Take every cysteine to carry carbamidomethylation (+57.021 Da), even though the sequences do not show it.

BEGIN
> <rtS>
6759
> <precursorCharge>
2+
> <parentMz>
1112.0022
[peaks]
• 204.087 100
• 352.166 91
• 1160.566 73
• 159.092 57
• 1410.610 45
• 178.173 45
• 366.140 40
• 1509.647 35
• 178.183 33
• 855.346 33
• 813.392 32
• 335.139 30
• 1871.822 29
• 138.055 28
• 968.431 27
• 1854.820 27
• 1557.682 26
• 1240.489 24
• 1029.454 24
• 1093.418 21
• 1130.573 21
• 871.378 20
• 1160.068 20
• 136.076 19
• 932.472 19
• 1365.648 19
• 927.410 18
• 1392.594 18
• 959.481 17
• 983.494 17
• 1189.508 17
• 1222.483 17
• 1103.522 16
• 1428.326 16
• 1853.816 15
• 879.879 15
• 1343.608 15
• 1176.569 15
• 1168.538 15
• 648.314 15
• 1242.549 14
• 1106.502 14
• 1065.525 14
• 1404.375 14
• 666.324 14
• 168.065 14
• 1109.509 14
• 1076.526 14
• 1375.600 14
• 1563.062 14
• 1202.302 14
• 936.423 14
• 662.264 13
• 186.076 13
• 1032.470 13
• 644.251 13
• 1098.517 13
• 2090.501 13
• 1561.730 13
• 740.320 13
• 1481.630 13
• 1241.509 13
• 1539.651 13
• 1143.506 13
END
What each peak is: 352.166 [y2], 666.324 [y5], 813.392 [y6], 983.494 [y8], 1130.573 [y9], 1561.730 [y13], 662.264 [b6], 1093.418 [b10], 1240.489 [b11], 1410.610 [b13], 1557.682 [b14], 1871.822 [b17], 648.314 [y5-H2O], 644.251 [b6-H2O], 1222.483 [b11-H2O], 1392.594 [b13-H2O], 1539.651 [b14-H2O], 1853.816 [b17-H2O], 1854.820 [b17-NH3], 159.092 [imm W]
Leading candidate: ETQSSESTNEFGIFNSLWF
How sure: fairly confident, 90%
Modifications: none | Precursor mass error: +4.3 ppm | Bond coverage: 6 of 18 | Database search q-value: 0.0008 | Neutral mass: 2221.990 Da | Peptide ends: one end was not made by the enzyme

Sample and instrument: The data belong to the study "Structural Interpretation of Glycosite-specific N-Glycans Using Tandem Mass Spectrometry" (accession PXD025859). Sample details: organism: Mus musculus; material: brain; treatment: untreated; extract: MAX glycopeptide enrichment. The digesting enzyme was trypsin. The fragmentation method was HCD, and the measurements were made on Orbitrap Fusion Lumos.